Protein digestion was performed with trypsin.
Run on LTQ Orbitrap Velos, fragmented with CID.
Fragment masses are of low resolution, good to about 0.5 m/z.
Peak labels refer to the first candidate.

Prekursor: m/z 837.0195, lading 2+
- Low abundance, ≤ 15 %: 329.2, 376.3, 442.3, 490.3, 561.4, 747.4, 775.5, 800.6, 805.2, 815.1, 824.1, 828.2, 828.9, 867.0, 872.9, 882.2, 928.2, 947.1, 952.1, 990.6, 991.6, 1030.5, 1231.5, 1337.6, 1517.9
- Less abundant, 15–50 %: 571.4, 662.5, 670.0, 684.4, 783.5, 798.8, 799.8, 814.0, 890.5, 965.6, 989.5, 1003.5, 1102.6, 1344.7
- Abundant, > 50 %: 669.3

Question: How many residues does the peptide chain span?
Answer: Its length is 11 residues.

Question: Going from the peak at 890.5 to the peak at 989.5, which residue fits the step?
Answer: Subtraction gives 99.0, which matches the residue mass of valine (V) (99.1).

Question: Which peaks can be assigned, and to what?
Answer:
  329.2 b1
  376.3 y1
  442.3 b2
  490.3 y2
  561.4 y3
  571.4 b3
  662.5 y4
  684.4 b4
  775.5 y5
  783.5 b5
  828.2 precursor-H2O^2
  890.5 y6
  989.5 y7
  990.6 y7 isotope
  1102.6 y8
  1344.7 y10

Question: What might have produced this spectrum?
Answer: [TMT6plex]-VLELVS[Formyl]ITANK[TMT6plex] - highly likely

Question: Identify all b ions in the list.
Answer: b1, b2, b3, b4 and b5.

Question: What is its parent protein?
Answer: Serine hydroxymethyltransferase, mitochondrial (Shmt2, Q9CZN7), residues 399 to 409.